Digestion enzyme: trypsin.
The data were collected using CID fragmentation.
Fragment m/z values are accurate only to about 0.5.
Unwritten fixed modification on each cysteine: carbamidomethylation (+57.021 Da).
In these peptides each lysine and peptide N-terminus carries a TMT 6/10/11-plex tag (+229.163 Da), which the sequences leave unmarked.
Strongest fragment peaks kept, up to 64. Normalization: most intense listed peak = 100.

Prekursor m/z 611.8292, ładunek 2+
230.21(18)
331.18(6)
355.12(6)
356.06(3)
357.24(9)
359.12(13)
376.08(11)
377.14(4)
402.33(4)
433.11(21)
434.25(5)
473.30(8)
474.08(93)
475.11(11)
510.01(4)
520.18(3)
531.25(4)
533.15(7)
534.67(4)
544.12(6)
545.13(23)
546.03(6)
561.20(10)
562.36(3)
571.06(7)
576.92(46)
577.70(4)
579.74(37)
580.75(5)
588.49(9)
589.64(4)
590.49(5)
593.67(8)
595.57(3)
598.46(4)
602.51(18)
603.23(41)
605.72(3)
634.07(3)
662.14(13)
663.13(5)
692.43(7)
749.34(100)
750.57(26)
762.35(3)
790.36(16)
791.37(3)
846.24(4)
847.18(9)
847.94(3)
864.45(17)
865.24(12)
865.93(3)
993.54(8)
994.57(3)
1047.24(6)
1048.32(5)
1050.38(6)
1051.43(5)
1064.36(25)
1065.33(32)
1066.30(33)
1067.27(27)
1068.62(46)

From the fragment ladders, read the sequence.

A neutral mass of 1221.644 Da follows from the precursor at m/z 611.8292 with charge 2+.

Here is the y series, read from the C-terminus and starting from water plus a proton (19.018):
y1 376.08: +357.06 = K(+229.16)
y2 433.11: +57.03 = G
y3 561.20: +128.09 = Q
y5 749.34: +188.14 = a gap consistent with G + M, or S + T
y6 864.45: +115.11 = D
Subtract the last y ion from the whole peptide (MH+): 358.20 = E with the terminal +229.16

Take a proton (1.007) as the start and read the b series from the N-terminus:
b1 359.12: +358.11 = E with the terminal +229.16
b2 474.08: +114.96 = D
b3 531.25: +57.17 = G
b4 662.14: +130.89 = M
b5 790.36: +128.22 = Q
b6 847.18: +56.82 = G
Remainder from the last b ion to MH+ minus water: 357.46 = K(+229.16)

Sequence matched: EDGMQGK (theoretical mass 1221.643 Da).

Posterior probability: 98%
Identified fragments: y5 (749.34), b2 (474.08), precursor-H2O++ (603.23), y2 (433.11), y6 (864.45), b5 (790.36), b1 (359.12), b4 (662.14), b2 iso1 (475.11), y1 (376.08), y3 (561.20), b6 (847.18), a1 (331.18), y3-NH3 (544.12), b4 iso1 (663.13), y2 iso1 (434.25), y6-H2O (846.24), b3 (531.25), b5 iso1 (791.37), y3 iso1 (562.36)